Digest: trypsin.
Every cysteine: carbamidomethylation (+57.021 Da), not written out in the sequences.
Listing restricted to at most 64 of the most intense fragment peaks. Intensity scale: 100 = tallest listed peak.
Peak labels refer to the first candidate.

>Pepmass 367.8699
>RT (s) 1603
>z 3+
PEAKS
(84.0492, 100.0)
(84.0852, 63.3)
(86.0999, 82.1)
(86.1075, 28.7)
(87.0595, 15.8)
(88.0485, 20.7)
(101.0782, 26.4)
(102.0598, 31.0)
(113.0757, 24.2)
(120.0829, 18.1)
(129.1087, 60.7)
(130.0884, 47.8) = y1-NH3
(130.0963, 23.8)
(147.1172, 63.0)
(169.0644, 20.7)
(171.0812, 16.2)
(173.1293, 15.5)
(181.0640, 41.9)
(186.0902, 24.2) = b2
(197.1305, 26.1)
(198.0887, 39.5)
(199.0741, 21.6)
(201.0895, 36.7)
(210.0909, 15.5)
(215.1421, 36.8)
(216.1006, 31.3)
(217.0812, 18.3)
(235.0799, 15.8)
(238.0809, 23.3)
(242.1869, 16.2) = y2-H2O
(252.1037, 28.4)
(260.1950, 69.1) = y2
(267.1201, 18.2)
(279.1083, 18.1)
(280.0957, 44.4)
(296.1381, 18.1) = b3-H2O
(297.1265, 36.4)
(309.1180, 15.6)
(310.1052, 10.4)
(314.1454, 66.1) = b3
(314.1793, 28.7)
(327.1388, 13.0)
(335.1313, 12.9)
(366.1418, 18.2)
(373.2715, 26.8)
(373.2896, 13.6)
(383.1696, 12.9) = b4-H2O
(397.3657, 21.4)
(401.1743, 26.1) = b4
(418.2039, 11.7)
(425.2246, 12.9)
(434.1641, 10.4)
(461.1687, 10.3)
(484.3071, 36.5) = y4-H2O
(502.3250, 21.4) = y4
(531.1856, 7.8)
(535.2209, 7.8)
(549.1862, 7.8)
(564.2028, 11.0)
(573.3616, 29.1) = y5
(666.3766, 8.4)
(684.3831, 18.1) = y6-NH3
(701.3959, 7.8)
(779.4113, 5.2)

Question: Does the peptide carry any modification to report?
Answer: No reportable modification.

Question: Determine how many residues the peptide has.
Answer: The peptide is 10 residues long.

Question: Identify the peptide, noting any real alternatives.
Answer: NAQSQAEILK, high